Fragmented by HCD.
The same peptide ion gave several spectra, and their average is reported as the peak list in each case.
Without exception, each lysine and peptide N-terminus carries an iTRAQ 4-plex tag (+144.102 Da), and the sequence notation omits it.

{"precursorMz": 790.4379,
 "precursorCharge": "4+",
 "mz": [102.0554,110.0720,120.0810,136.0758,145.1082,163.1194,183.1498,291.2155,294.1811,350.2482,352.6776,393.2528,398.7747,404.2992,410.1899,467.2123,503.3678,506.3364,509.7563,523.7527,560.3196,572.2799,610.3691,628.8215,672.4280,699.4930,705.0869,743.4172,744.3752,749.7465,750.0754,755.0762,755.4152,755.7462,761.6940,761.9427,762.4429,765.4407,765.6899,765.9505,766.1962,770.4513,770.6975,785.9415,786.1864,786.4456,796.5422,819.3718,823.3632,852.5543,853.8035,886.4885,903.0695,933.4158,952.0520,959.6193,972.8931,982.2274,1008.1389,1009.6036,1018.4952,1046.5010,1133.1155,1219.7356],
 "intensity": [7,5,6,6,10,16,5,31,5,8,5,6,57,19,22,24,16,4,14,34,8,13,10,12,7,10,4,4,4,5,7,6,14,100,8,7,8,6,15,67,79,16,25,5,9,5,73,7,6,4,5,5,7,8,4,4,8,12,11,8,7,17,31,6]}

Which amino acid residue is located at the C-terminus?
Lysine (K)

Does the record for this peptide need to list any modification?
Yes, it is modified: phosphorylation on T18.

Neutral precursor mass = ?
By the relation M = (m/z − 1.00728) × 4, M is 3157.722 Da.

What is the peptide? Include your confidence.
1) SSNRDDNLPLTEAVRPKT[+79.9663]PPVVIK (confidence 0.95)

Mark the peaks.
imm(E) = 102.06, cleaved tag = 145.11, y1 = 291.22, int. PPV = 294.18, y5^2 = 350.25, b5^2 = 352.68, int. PPVV = 393.25, y6^2 = 398.77, y2 = 404.30, b6^2 = 410.19, b7^2 = 467.21, y3 = 503.37, int. PPVVI = 506.34, b8^2 = 523.75, b9^2 = 572.28, b10^2 = 628.82, y5 = 699.49, y16^3 = 705.09, p-H3PO4^4 = 765.95, p-H3PO4^4+i = 766.20, p-H2O^4 = 785.94, p-NH3^4 = 786.19, p-NH3^4+i = 786.45, y6 = 796.54, b6 = 819.37, y14-H3PO4^2 = 903.07, b7 = 933.42, y14^2 = 952.05, y16-H3PO4^2 = 1008.14, a8 = 1018.50, b8 = 1046.50, b18-H3PO4^2 = 1133.12